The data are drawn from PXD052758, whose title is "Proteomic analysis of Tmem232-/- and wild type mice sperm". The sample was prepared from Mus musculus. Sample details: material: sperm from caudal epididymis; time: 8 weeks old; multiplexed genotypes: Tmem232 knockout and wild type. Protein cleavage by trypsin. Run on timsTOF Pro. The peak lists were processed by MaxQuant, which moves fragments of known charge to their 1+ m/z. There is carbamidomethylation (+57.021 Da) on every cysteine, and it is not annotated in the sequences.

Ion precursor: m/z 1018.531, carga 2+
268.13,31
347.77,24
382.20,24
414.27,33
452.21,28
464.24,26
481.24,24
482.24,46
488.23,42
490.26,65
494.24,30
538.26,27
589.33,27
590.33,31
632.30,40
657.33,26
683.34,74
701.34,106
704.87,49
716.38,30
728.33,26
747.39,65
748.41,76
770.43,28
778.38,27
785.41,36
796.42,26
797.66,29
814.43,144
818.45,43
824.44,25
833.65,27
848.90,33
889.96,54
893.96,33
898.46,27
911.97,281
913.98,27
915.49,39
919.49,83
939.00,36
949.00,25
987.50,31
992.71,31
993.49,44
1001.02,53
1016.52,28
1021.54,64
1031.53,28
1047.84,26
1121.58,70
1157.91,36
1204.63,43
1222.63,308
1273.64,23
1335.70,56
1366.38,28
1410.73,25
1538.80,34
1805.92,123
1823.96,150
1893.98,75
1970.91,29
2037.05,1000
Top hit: AAAPSTTTLTTTTAGTVSEVR - 0.99
Modifications: none
Formula: C84H146N24O34
Calculated mass: 2035.0433 Da
Intensity explained: 41%
Bond coverage: 11 of 20
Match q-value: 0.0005
Protein match: Protein phosphatase 1 regulatory subunit 12A (Ppp1r12a, Q9DBR7)
Position in protein: 641-661
Protein's organism: Mus musculus
Specificity: one end was not made by the enzyme
Stretches of unproven order: P4-T8, G15-T16, S18-R21
Fragment matches:
268.13,31 <unassigned>
347.77,24 <unassigned>
382.20,24 <unassigned>
414.27,33 <unassigned>
452.21,28 <unassigned>
464.24,26 <unassigned>
481.24,24 <b6-H2O>
482.24,46 <unassigned>
488.23,42 <int PSTTT>
490.26,65 <y4>
494.24,30 <unassigned>
538.26,27 <unassigned>
589.33,27 <y5>
590.33,31 <unassigned>
632.30,40 <unassigned>
657.33,26 <unassigned>
683.34,74 <b8-H2O>
701.34,106 <b8>
704.87,49 <unassigned>
716.38,30 <unassigned>
728.33,26 <unassigned>
747.39,65 <y7>
748.41,76 <unassigned>
770.43,28 <unassigned>
778.38,27 <unassigned>
785.41,36 <unassigned>
796.42,26 <b9-H2O>
797.66,29 <unassigned>
814.43,144 <b9>
818.45,43 <y8>
824.44,25 <unassigned>
833.65,27 <unassigned>
848.90,33 <unassigned>
889.96,54 <unassigned>
893.96,33 <unassigned>
898.46,27 <unassigned>
911.97,281 <y18 2+>
913.98,27 <unassigned>
915.49,39 <b10>
919.49,83 <y9>
939.00,36 <y19-NH3 2+>
949.00,25 <unassigned>
987.50,31 <unassigned>
992.71,31 <unassigned>
993.49,44 <unassigned>
1001.02,53 <unassigned>
1016.52,28 <b11>
1021.54,64 <unassigned>
1031.53,28 <unassigned>
1047.84,26 <unassigned>
1121.58,70 <y11>
1157.91,36 <unassigned>
1204.63,43 <y12-H2O>
1222.63,308 <y12>
1273.64,23 <unassigned>
1335.70,56 <y13>
1366.38,28 <unassigned>
1410.73,25 <unassigned>
1538.80,34 <unassigned>
1805.92,123 <y18-NH3>
1823.96,150 <unassigned>
1893.98,75 <y19>
1970.91,29 <unassigned>
2037.05,1000 <unassigned>